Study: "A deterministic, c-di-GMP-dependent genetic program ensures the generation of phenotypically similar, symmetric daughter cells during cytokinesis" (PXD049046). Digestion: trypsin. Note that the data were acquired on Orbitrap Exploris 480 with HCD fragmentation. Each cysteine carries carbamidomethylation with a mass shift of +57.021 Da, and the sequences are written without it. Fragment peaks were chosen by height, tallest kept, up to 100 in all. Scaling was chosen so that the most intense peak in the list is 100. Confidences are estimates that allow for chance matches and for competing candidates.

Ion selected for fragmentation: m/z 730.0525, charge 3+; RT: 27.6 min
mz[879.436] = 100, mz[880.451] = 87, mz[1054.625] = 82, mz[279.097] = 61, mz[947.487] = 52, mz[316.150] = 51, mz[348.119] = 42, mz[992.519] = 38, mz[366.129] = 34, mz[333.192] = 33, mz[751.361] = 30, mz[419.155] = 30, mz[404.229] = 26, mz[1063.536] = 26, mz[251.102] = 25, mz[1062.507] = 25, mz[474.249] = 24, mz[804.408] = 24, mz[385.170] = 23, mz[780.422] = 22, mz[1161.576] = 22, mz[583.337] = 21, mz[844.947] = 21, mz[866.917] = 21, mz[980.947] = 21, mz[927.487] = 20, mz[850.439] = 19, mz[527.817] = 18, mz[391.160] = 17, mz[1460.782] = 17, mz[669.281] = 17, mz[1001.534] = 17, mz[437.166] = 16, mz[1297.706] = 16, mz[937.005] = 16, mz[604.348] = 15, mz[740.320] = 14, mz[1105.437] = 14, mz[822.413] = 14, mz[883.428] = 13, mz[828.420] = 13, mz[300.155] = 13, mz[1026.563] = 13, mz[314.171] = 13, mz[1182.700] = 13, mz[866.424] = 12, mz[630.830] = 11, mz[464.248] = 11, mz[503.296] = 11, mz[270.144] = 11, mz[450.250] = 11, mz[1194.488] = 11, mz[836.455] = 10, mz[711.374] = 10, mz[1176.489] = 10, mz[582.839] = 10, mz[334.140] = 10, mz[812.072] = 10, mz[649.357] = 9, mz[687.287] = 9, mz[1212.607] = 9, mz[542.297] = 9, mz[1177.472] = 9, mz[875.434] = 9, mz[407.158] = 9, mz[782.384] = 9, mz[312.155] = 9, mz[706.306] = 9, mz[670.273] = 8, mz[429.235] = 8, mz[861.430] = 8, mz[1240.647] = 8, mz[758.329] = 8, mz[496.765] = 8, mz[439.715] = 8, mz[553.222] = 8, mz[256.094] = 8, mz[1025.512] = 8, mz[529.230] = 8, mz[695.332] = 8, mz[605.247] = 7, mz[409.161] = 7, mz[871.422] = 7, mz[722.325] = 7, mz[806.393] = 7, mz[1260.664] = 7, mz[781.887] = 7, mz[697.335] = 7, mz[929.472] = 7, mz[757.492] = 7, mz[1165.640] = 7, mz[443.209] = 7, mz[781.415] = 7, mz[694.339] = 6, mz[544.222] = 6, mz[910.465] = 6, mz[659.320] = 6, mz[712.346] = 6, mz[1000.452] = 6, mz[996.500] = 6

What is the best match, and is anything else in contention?
  SVEIAEVYDQPEALEVIKR: 99%

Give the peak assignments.
- 300.155: int. AEV
- 314.171: int. EIA
- 316.150: b3
- 407.158: int. YDQ
- 429.235: b4
- 527.817: y9²⁺
- 582.839: y10-H2O²⁺
- 583.337: y10-NH3²⁺
- 649.357: y11²⁺
- 757.492: y6
- 780.422: y13²⁺
- 844.947: y14²⁺
- 880.451: y15²⁺
- 937.005: y16²⁺
- 992.519: y17-H2O²⁺
- 1001.534: y17²⁺
- 1054.625: y9
- 1165.640: y10-NH3
- 1182.700: y10
- 1297.706: y11
- 1460.782: y12

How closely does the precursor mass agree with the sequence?
The theoretical m/z is 730.0547, which gives an error of -3.0 ppm.